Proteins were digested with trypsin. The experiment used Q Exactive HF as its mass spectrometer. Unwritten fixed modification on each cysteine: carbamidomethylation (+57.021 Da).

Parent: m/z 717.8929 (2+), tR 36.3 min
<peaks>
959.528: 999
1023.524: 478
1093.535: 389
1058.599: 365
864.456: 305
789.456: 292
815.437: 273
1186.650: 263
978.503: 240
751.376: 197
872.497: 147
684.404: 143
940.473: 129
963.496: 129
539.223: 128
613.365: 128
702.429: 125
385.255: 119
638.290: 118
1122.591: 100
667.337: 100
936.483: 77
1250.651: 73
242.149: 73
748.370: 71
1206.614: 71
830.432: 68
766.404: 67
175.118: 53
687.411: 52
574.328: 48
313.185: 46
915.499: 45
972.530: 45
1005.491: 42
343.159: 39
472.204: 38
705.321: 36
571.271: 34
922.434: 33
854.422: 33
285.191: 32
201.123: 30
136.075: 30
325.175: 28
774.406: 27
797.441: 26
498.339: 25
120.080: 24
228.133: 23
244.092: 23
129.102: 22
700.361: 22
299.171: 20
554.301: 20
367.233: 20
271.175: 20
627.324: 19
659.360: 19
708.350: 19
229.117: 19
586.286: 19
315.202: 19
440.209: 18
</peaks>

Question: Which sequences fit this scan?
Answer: LAGAVSM(ox)SGFLPLR
Conf.: secure

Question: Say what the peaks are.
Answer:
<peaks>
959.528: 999 y9-CH4SO
1023.524: 478 y9
1093.535: 389 n/a
1058.599: 365 y10-CH4SO
864.456: 305 n/a
789.456: 292 y7
815.437: 273 n/a
1186.650: 263 y12-CH4SO
978.503: 240 n/a
751.376: 197 n/a
872.497: 147 y8-CH4SO
684.404: 143 n/a
940.473: 129 n/a
963.496: 129 n/a
539.223: 128 n/a
613.365: 128 n/a
702.429: 125 y6
385.255: 119 y3
638.290: 118 n/a
1122.591: 100 y10
667.337: 100 n/a
936.483: 77 y8
1250.651: 73 y12
242.149: 73 b3
748.370: 71 n/a
1206.614: 71 n/a
830.432: 68 n/a
766.404: 67 n/a
175.118: 53 y1
687.411: 52 n/a
574.328: 48 n/a
313.185: 46 b4
915.499: 45 n/a
972.530: 45 n/a
1005.491: 42 n/a
343.159: 39 n/a
472.204: 38 n/a
705.321: 36 n/a
571.271: 34 n/a
922.434: 33 n/a
854.422: 33 n/a
285.191: 32 a4
201.123: 30 n/a
136.075: 30 n/a
325.175: 28 n/a
774.406: 27 n/a
797.441: 26 n/a
498.339: 25 y4
120.080: 24 immonium F
228.133: 23 int(GAV)
244.092: 23 n/a
129.102: 22 n/a
700.361: 22 n/a
299.171: 20 int(AGAV)
554.301: 20 n/a
367.233: 20 n/a
271.175: 20 y2-NH3
627.324: 19 n/a
659.360: 19 n/a
708.350: 19 n/a
229.117: 19 n/a
586.286: 19 n/a
315.202: 19 n/a
440.209: 18 n/a
</peaks>